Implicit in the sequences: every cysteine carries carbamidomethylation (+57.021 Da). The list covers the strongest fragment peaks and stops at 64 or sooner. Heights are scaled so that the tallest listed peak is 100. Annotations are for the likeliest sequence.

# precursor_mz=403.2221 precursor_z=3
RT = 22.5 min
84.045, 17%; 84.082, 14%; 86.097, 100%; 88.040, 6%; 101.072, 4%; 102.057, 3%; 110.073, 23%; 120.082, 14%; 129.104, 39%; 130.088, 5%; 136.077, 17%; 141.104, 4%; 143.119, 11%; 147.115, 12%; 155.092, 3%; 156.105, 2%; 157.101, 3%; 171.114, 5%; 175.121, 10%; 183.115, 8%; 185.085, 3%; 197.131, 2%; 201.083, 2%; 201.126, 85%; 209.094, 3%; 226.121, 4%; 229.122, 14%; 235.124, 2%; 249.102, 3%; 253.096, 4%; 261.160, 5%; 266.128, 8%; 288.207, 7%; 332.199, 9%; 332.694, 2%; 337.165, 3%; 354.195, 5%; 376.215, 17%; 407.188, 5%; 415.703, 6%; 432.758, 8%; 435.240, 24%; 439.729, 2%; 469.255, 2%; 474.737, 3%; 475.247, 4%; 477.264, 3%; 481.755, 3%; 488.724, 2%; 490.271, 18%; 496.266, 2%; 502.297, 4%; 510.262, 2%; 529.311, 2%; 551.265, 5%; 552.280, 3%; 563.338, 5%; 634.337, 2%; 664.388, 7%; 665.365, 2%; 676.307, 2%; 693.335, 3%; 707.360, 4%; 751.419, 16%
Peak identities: 175.121 is y1 +R | 435.240 is y3 +PY | 563.338 is y4 +K | 664.388 is y5 +T | 332.694 is y5^2 | 751.419 is y6 +S | 376.215 is y6^2 | 432.758 is y7^2 +L | 490.271 is y8^2 +D | 229.122 is b2 +DL | 481.755 is y8-17^2 | 88.040 is a1 | 201.126 is a2 | 84.082 is immonium K-17 | 86.097 is immonium L/I | 136.077 is immonium Y
Peptide call: DLDLSTKPYR, probability 0.99
Modifications: none | Calculated monoisotopic mass: 1206.6245 Da | Precursor error: +16.5 ppm | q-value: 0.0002 | Termini: one end was not made by the enzyme

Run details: The origin of the sample is Homo sapiens. Sample details: strain: HK-2; material: cells. Proteins were digested with trypsin. Spectra were acquired by HCD fragmentation; the instrument was Q Exactive.